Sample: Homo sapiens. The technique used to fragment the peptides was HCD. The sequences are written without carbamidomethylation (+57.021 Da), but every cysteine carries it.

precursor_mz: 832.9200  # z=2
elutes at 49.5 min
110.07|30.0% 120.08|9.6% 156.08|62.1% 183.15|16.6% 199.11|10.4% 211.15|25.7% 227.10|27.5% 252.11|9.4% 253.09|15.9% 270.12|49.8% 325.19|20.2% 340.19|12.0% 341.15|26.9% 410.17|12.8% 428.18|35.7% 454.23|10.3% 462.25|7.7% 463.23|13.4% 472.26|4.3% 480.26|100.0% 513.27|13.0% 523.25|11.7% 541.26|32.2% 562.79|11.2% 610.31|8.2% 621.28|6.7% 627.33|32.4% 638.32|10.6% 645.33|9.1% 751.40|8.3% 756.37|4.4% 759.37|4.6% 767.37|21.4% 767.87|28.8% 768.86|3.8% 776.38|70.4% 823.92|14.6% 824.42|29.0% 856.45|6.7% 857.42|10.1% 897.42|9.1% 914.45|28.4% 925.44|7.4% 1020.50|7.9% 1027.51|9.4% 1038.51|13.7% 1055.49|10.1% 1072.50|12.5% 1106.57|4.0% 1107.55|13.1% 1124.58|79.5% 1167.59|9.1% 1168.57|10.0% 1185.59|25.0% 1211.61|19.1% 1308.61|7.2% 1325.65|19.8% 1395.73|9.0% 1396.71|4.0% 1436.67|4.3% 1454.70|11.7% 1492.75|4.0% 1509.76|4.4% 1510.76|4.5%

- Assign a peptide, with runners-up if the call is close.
  IPENSPLGTEFPLNH
Probability correct: 99%

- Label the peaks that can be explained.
  156.08 = y1, 270.12 = y2, 480.26 = y4, 627.33 = y5, 756.37 = y6, 857.42 = y7, 914.45 = y8, 1124.58 = y10, 562.79 = y10 2+, 1211.61 = y11, 1325.65 = y12, 1454.70 = y13, 776.38 = y14 2+, 211.15 = b2, 340.19 = b3, 454.23 = b4, 541.26 = b5, 638.32 = b6, 751.40 = b7, 1038.51 = b10, 1185.59 = b11, 1395.73 = b13, 1509.76 = b14, 252.11 = y2-H2O, 253.09 = y2-NH3, 462.25 = y4-H2O, 463.23 = y4-NH3, 897.42 = y8-NH3, 1106.57 = y10-H2O, 1107.55 = y10-NH3, 767.37 = y14-H2O 2+, 767.87 = y14-NH3 2+, 523.25 = b5-H2O, 1020.50 = b10-H2O, 1167.59 = b11-H2O, 1492.75 = b14-NH3, 183.15 = a2, 513.27 = a5, 823.92 = parent-H2O 2+, 824.42 = parent-NH3 2+, 199.11 = internal PE-CO, 227.10 = internal PE, 325.19 = internal PLN, 341.15 = internal PEN, 428.18 = internal PENS, 472.26 = internal FPLN, 645.33 = internal PLGTEF, 110.07 = Imm-H, 120.08 = Imm-F, 1510.76 = b14 13C

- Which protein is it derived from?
  Protocadherin beta-16 (PCDHB16, Q9NRJ7), residues 142 to 156.

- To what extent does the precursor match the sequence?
  The calculated m/z is 832.9176, so the error is +2.9 ppm.

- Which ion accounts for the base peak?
  The peak at m/z 480.26 is the ion y4, which here means the last 4 residues (PLNH), charge 1+.